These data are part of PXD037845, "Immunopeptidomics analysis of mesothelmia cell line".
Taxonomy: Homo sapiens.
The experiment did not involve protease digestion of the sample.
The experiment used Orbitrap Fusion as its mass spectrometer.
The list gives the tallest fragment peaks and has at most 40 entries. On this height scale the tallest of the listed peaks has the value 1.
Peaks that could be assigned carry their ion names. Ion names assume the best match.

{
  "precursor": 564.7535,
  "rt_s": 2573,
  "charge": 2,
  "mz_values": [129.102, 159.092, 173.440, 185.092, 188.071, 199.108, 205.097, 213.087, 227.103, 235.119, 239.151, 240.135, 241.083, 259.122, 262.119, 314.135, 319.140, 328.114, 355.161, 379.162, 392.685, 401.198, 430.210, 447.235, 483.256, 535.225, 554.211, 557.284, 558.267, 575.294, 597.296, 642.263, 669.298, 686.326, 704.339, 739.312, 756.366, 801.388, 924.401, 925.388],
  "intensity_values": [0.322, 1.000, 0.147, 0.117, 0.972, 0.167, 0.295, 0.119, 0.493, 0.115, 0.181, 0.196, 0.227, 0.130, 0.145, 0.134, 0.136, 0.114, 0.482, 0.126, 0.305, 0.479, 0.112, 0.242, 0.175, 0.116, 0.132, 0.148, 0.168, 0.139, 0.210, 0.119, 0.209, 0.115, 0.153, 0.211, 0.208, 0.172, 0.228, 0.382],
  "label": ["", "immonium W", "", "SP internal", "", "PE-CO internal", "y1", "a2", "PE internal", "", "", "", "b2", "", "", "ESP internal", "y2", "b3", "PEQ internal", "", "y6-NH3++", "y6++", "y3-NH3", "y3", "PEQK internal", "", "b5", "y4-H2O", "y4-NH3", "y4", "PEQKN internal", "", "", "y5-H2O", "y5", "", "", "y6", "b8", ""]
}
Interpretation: [Gln->pyro-Glu]-QESPEQKNW (0.99)
Modifications: cyclisation to pyroglutamate on the N-terminus | Formula: C49H69N13O18 | Monoisotopic mass: 1127.4884 Da | Explained intensity: 63% | Bond coverage: 7 of 8 | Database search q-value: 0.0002 | Organism: Homo sapiens | Precursor neutral mass: 1127.492 Da